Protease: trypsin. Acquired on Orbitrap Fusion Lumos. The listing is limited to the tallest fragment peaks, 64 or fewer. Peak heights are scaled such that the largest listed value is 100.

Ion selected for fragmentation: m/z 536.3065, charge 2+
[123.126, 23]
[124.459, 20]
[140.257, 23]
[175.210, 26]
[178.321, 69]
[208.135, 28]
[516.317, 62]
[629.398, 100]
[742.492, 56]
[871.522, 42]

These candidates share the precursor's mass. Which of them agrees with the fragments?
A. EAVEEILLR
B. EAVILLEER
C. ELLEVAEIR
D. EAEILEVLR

Candidate D.

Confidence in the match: 0.99
Interpreted peaks:
629.398 y5
516.317 y4
742.492 y6
871.522 y7